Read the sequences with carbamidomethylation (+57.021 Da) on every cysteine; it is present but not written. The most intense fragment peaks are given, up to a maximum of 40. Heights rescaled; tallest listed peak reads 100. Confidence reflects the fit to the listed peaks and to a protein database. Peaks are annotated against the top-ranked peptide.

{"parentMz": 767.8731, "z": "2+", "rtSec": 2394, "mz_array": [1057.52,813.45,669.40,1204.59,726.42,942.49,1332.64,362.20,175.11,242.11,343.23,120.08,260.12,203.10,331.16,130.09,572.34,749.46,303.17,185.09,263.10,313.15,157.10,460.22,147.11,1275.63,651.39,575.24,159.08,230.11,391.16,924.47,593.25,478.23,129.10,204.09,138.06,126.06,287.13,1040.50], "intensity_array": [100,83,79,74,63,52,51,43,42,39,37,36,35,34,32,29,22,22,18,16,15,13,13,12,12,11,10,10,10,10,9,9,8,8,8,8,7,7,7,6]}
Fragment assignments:
ion	m/z
immonium F	120.08
y1-H2O	129.10
y1-NH3	130.09
y1	147.11
internal TG	159.08
a2	175.11
b2-H2O	185.09
b2	203.10
internal TGA	230.11
b3-H2O	242.11
b3	260.12
internal FD	263.10
a4	303.17
b4-H2O	313.15
b4	331.16
y3	362.20
internal GAFD	391.16
b5-H2O	460.22
b5	478.23
y5	572.34
b6-H2O	575.24
b6	593.25
y6-H2O	651.39
y6	669.40
y7	726.42
y8	813.45
y9-H2O	924.47
y9	942.49
y10-NH3	1040.50
y10	1057.52
y11	1204.59
y12	1275.63
y13	1332.64
Ranked matches:
1. TTGAFDESGPPLSQK (prob. 99%)
PTMs: none
Calculated monoisotopic mass: 1533.7311 Da
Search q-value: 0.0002
Organism: Aspergillus oryzae
Precursor neutral mass: 1533.732 Da
Order not shown by the fragments: P11-L12, S13-Q14

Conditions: The study's record names Lathyrus oleraceus and Aspergillus oryzae RIB40. The study asks how spore inoculum size affects solid-state fermentation of whole yellow pea by Aspergillus oryzae, grown for 7 days. Aqueous extracts of colonized peas from different inoculum sizes were compared by secretome proteomics, alongside enzyme assays, colonization, biomass loss and sporulation. Sample details: material: aqueous extract of colonized pea; time: 7 days; medium: whole yellow pea (solid-state fermentation). Digestion was done with trypsin. MS/MS acquired on Orbitrap Exploris 480.